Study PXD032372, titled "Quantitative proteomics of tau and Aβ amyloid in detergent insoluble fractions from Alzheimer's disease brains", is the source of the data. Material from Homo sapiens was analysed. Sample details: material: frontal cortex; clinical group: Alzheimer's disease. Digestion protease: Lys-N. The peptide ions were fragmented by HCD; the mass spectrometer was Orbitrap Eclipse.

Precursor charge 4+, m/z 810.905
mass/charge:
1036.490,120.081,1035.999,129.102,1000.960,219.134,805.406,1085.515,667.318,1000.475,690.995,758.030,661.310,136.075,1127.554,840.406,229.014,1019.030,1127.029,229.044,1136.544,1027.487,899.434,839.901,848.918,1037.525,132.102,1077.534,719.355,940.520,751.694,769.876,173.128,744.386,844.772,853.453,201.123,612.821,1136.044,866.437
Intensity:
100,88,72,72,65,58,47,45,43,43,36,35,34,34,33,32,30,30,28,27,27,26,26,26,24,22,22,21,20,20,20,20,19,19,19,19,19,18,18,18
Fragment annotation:
- imm. F, 120.081
- y1, 132.102
- imm. Y, 136.075
- y2-H2O, 201.123
- y2, 219.134
- b18+++, 667.318
- b19+++, 690.995
- b12++, 719.355
- b13++, 769.876
- b14++, 805.406
- b15-H2O++, 839.901
- b15-NH3++, 840.406
- b15++, 848.918
- b7-H2O, 853.453
- b16++, 899.434
- b18++, 1000.475
- b19-NH3++, 1027.487
- b19++, 1035.999
- b20++, 1085.515
- b21-H2O++, 1127.029
- b21-NH3++, 1127.554
- b21++, 1136.044
- b21++ isotope, 1136.544
Suggested sequence: KSRQELEQHSVDTASTSDAVTFITYVQSL (strong, 90%)
Elemental formula: C139H222N38O51; Calculated monoisotopic mass: 3239.5946 Da; Intensity explained: 59%; Cleavages seen: 11 of 28; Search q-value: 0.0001; Protein match: Cytoplasmic dynein 1 heavy chain 1 (DYNC1H1, Q14204); Protein positions: 1148-1176; Precursor neutral mass: 3239.591 Da